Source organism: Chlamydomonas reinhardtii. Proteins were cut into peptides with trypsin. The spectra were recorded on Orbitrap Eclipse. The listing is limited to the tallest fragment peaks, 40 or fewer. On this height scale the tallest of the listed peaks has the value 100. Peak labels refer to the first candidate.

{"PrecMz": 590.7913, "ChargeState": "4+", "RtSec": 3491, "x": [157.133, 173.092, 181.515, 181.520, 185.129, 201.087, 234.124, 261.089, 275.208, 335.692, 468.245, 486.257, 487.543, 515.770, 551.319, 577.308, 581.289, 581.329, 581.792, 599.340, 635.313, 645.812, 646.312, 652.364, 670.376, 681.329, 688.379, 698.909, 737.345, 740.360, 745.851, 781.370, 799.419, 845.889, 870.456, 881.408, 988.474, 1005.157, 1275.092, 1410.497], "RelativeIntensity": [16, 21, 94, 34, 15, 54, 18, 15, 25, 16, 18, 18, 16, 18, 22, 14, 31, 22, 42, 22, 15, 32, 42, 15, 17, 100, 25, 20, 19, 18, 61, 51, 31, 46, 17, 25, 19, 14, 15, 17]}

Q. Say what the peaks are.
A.
275.208  y2 +KK
551.319  y4 +FE
688.379  y5 +H
515.770  y8(2+) +ENV
581.289  y9(2+) +M
645.812  y10(2+) +E
681.329  y11(2+) +A
745.851  y12(2+) +E
781.370  y13(2+) +A
845.889  y14(2+) +E
881.408  y15(2+) +A
988.474  y17(2+) +TL
486.257  b5
599.340  b6 +L
670.376  b7 +A
799.419  b8 +E
870.456  b9 +A
737.345  y12-17(2+)
468.245  b5-18
581.329  b6-18
652.364  b7-18
157.133  int. AL-28
173.092  int. AE-28
185.129  int. AL
201.087  int. AE
261.089  int. EM
581.792  y9(2+) 13C
646.312  y10(2+) 13C

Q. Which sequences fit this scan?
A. {"AALETLAEAEAEMENVHFEKK": "99%"}

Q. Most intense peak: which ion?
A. For m/z 681.329, the assignment is y11(2+): the last 11 residues (AEMENVHFEKK), charge 2+.

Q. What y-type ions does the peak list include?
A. y2, y4, y5, y8, y9, y10, y11, y12, y13, y14, y15 and y17.

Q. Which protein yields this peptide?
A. Flagellar-associated protein 172 (FAP172, A0A0A1GYE8), residues 217 to 237 (other genes whose proteins hold it: 1).

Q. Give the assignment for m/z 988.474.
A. m/z 988.474, ion y17(2+), the last 17 residues (TLAEAEAEMENVHFEKK), charge 2+.